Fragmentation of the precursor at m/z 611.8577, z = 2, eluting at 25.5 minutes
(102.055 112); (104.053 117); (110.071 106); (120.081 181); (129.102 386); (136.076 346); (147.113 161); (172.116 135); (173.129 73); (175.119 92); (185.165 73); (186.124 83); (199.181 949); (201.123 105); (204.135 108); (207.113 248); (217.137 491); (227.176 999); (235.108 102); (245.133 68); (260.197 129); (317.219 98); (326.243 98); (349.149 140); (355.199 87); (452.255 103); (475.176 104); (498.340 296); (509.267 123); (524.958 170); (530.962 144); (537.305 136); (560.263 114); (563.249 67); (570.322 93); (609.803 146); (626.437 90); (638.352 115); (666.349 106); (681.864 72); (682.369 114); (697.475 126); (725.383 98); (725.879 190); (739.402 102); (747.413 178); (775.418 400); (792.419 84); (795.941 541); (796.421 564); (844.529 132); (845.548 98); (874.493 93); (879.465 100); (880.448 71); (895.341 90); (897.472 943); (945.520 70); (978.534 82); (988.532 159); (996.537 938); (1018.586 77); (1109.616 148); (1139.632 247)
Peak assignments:
147.113 → y1
204.135 → y2
317.219 → y3
537.305 → y5
638.352 → y6
739.402 → y7
796.421 → y8
897.472 → y9
996.537 → y10
1109.616 → y11
227.176 → b2
326.243 → b3
129.102 → y1-18
186.124 → y2-18
879.465 → y9-18
880.448 → y9-17
978.534 → y10-18
199.181 → a2
173.129 → internal-VT-28
201.123 → internal-VT
136.076 → Imm-Y
Assignment: ILVTGTTGYIGK
Match confidence: 0.99
Modifications: none
Molecular formula: C56H95N13O17
Monoisotopic mass: 1221.6969 Da
Precursor mass error: +3.2 ppm
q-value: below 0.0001
Taxon: Cellulophaga lytica
Stretches of unproven order: G8-Y9

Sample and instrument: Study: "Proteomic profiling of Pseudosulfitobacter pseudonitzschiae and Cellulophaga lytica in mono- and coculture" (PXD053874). Species in the dataset: Cellulophaga lytica and Pseudosulfitobacter pseudonitzschiae. The sample: material: cells from agar colonies; medium: RMAR agar (1.2% agar). The digest was prepared with trypsin. Mass spectrometer Orbitrap Exploris 480, fragmentation HCD.